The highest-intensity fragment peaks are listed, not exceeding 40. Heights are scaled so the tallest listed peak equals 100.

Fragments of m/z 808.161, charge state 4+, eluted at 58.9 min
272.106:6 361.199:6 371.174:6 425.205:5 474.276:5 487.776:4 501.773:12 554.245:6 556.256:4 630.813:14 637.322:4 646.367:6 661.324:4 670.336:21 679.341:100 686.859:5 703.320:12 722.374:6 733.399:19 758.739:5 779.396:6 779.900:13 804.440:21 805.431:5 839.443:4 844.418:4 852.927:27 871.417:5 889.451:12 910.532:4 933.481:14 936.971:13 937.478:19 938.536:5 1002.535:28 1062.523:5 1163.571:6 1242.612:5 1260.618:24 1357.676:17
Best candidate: (carb)-RKGM(ox)DTLALPMVANFPAPPTEEASTAIWR [speculative]; alternatively (carb)-RKGMDTLALPM(ox)VANFPAPPTEEASTAIWR [speculative]
Precursor neutral mass: 3228.615 Da
Explained peaks, taking the likeliest candidate: 361.199 y2; 425.205 int. PPTE; 474.276 y3; 554.245 int. PPTEE; 630.813 y11²⁺; 637.322 b11²⁺; 646.367 y5; 670.336 y12-H2O²⁺; 679.341 y12²⁺; 686.859 b12²⁺; 722.374 b13²⁺; 733.399 y6; 779.396 b14²⁺; 804.440 y7; 844.418 b15-NH3²⁺; 852.927 b15²⁺; 933.481 y8; 936.971 b17²⁺; 937.478 b17²⁺ M+1; 1062.523 y9; 1163.571 y10; 1242.612 y11-H2O; 1260.618 y11; 1357.676 y12

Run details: Derived from Caulobacter vibrioides. Experimental condition: strain: NA1000 derivative; material: cells; extract: anti-FLAG co-immunoprecipitation after formaldehyde crosslinking. Digest: trypsin. Note that the data were acquired on Q Exactive Plus with HCD fragmentation.